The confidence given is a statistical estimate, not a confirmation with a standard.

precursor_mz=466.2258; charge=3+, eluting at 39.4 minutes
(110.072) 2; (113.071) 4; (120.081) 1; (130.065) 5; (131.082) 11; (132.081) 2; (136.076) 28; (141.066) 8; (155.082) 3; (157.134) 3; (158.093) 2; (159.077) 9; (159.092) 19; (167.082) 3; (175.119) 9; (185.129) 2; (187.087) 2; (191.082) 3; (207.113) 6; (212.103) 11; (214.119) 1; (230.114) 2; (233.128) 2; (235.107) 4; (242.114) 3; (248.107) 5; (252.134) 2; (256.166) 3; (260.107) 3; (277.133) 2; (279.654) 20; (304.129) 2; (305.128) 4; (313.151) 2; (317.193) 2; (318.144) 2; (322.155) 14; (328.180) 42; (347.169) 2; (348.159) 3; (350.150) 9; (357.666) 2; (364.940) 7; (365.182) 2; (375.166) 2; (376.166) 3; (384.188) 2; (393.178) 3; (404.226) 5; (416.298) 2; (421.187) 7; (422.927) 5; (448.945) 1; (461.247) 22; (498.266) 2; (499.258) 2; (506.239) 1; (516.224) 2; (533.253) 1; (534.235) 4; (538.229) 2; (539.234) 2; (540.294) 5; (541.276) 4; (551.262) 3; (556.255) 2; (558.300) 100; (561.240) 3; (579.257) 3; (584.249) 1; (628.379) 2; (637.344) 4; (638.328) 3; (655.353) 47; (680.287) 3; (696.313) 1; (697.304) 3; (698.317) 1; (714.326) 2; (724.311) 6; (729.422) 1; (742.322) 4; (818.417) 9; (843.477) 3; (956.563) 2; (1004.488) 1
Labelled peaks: 175.12 y1 +R | 317.19 y3 +AA | 404.23 y4 +S | 461.25 y5 +G | 558.30 y6 +P | 279.65 y6(2+) | 655.35 y7 +P | 328.18 y7(2+) | 818.42 y8 +Y | 1004.49 y9 +W | 159.08 b2 +GT | 230.11 b3 +A | 393.18 b4 +Y | 579.26 b5 +W | 742.32 b6 +Y | 158.09 y1-NH3 | 540.29 y6-H2O | 541.28 y6-NH3 | 637.34 y7-H2O | 638.33 y7-NH3 | 141.07 b2-H2O | 212.10 b3-H2O | 375.17 b4-H2O | 724.31 b6-H2O | 131.08 a2 | 365.18 a4 | 551.26 a5 | 714.33 a6 | 155.08 int. PG | 207.11 int. AY-CO | 235.11 int. AY | 242.11 int. PGS | 252.13 int. PPG | 313.15 int. PGSA | 322.16 int. YW-CO | 350.15 int. YW | 384.19 int. PGSAA | 421.19 int. AYW | 584.25 int. AYWY | 136.08 Y immonium | 159.09 W immonium
Proposed peptide: GTAYWYPPGSAAR
P(correct): 99%
Molecular formula: C65H89N17O18 | Precursor error: -1.1 ppm | Matched intensity: 80% | Neutral mass: 1395.656 Da

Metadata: Species of origin: Homo sapiens. Protein digestion was performed with trypsin. Precursors were fragmented using HCD.